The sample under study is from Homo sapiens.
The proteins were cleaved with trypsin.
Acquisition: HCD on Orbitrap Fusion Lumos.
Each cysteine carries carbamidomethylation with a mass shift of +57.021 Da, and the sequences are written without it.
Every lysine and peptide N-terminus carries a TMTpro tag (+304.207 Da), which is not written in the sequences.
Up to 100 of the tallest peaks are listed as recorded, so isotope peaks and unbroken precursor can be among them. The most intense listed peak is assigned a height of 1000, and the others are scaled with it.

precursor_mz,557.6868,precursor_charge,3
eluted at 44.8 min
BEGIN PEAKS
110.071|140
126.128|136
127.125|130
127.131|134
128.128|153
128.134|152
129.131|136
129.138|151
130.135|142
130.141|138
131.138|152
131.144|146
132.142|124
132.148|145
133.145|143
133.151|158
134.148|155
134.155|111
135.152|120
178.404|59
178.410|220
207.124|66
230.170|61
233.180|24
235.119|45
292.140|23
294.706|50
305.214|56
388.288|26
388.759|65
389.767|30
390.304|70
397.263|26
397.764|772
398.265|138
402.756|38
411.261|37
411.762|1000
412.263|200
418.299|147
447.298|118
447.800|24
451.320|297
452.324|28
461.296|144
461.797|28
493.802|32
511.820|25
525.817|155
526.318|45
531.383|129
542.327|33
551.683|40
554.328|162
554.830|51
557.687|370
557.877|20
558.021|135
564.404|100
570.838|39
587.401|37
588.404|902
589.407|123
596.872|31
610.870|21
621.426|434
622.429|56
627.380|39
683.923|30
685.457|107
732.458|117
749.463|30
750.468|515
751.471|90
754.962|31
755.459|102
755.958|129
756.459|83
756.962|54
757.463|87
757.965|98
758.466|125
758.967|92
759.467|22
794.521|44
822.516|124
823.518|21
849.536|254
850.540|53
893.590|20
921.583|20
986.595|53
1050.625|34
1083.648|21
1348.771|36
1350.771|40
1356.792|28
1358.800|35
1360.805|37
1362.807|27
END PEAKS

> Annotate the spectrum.
  110.071 imm H
  126.128 reporter
  127.125 reporter
  127.131 reporter
  128.128 reporter
  128.134 reporter
  129.131 reporter
  129.138 reporter
  130.135 reporter
  130.141 reporter
  131.138 reporter
  131.144 reporter
  132.142 reporter
  132.148 reporter
  133.145 reporter
  133.151 reporter
  134.148 reporter
  134.155 reporter
  135.152 reporter
  207.124 internal PH-CO
  235.119 internal PH
  292.140 internal GPH
  305.214 tag ion
  390.304 a_1
  402.756 b_5-H2O 2+
  411.762 b_5 2+
  412.263 b_5 2+ iso1
  418.299 b_1
  451.320 y_1
  452.324 y_1 iso1
  461.296 b_6 2+
  461.797 b_6 2+ iso1
  493.802 y_6 2+
  525.817 b_7 2+
  526.318 b_7 2+ iso1
  531.383 b_2
  542.327 y_7 2+
  551.683 p-H2O 3+
  554.328 b_8 2+
  554.830 b_8 2+ iso1
  557.687 p 3+
  558.021 p 3+ iso1
  564.404 y_2
  570.838 y_8 2+
  588.404 b_3
  589.407 b_3 iso1
  610.870 b_9 2+
  621.426 y_3
  622.429 y_3 iso1
  627.380 y_9 2+
  685.457 b_4
  732.458 y_4-H2O
  750.468 y_4
  751.471 y_4 iso1
  794.521 a_5
  822.516 b_5
  823.518 b_5 iso1
  849.536 y_5
  850.540 y_5 iso1
  893.590 a_6
  921.583 b_6
  986.595 y_6
  1050.625 b_7
  1083.648 y_7

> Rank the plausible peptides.
LLGPHVEGLK
Probability: 0.99

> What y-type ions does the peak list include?
y1, y2, y3, y4, y5, y6, y7, y8 and y9.

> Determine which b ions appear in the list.
b1, b2, b3, b4, b5, b6, b7, b8 and b9.

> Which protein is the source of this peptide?
Mesothelin (MSLN, Q13421), residues 550 to 559.

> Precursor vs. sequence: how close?
That is an error of +0.6 ppm, since the calculated m/z is 557.6865.